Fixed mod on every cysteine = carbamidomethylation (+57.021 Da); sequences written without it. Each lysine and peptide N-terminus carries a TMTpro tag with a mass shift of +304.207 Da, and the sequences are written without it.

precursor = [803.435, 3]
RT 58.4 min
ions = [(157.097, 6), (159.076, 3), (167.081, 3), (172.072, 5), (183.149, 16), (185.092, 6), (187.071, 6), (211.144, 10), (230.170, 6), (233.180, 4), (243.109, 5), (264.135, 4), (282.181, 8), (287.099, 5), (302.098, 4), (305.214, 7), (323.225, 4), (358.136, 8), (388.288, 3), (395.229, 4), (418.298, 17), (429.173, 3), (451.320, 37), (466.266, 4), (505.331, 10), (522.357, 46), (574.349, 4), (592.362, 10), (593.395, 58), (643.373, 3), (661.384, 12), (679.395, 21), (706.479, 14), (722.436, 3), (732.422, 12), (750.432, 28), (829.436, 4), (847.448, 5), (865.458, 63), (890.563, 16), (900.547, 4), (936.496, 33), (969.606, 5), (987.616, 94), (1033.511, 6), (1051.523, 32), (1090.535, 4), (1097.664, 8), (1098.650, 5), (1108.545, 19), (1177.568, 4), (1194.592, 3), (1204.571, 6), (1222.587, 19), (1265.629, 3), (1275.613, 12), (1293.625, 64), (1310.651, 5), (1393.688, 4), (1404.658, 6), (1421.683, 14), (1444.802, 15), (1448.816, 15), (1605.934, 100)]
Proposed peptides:
1) LSSSADAN(+0.98)GNAQPSPLAAK (99%)
Formula: C90[13C]14H172N24[15N]4O36
Matched intensity: 82%
Peak labels: 987.62 is y7 | 1293.63 is b11 | 865.46 is b6 | 593.40 is y3 | 522.36 is y2 | 451.32 is y1 | 936.50 is b7 | 1051.52 is b8 | 750.43 is b5 | 679.40 is b4 | 1108.55 is b9 | 1222.59 is b10 | 418.30 is b1 | 183.15 is int(PL-CO) | 890.56 is y6 | 1421.68 is b12 | 706.48 is y4 | 732.42 is b5-H2O | 661.38 is b4-H2O | 1275.61 is b11-H2O | 211.14 is int(PL) | 592.36 is b3 | 505.33 is b2 | 282.18 is int(PLA) | 1097.66 is y8-H2O | 358.14 is int(AN(+0.98)GN) | 305.21 is whole tag | 1404.66 is b12-NH3 | 185.09 is int(PS) | 1204.57 is b10-H2O | 187.07 is int(AD) | 1033.51 is b8-H2O | 157.10 is int(PS-CO) | 243.11 is int(GNA) | 969.61 is y7-H2O | 847.45 is b6-H2O | 287.10 is int(N(+0.98)GN) | 172.07 is int(GN) | 1098.65 is y8-NH3 | 395.23 is int(PSPL) | 302.10 is int(DAN(+0.98)) | 1393.69 is a12 | 466.27 is int(PSPLA) | 574.35 is b3-H2O | 1090.54 is b9-H2O | 167.08 is int(PS-H2O) | 159.08 is int(SA) | 1194.59 is a10 | 1265.63 is a11 | 722.44 is a5

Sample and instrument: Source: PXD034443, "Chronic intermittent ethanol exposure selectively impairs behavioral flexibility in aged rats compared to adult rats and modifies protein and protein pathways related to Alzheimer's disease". Species: Rattus norvegicus. The sample: material: hippocampus; time: aged (70 weeks old at start); tmt mix: ethanol gavage and water gavage rats; fraction: 1. The protease here was trypsin. Measured on Q Exactive HF.